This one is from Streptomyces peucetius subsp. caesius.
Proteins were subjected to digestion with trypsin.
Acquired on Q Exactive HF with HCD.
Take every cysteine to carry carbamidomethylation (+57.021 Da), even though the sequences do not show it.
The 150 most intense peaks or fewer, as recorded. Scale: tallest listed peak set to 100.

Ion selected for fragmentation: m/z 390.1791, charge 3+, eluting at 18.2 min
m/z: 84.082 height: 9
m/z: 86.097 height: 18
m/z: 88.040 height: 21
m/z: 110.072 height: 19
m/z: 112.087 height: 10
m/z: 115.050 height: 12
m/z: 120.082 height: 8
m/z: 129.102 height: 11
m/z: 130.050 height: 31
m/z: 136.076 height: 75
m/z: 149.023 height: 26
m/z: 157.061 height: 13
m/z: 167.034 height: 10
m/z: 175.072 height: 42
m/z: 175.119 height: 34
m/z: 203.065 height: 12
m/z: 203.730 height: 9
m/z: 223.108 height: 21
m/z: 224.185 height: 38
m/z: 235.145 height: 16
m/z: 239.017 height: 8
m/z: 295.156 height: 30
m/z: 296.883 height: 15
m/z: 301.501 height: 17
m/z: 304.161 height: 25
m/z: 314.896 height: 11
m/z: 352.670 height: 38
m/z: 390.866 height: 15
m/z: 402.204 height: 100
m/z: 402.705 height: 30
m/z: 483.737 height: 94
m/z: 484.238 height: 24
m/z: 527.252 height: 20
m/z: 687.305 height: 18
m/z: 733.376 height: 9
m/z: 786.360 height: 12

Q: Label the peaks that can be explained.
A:
- y1, 175.119
- y2, 304.161
- y4^2, 295.156
- y5^2, 352.670
- y6^2, 402.204
- y7^2, 483.737
- y8^2, 527.252
- b2, 203.065
- y5-17, 687.305
- a1, 88.040
- a2, 175.072
- imm. R-17, 112.087
- imm. Y, 136.076
- y6^2 13C, 402.705
- y7^2 13C, 484.238

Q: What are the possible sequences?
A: DSYVDREER
Chance of being right: 0.99

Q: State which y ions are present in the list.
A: y1, y2, y4, y5, y6, y7 and y8.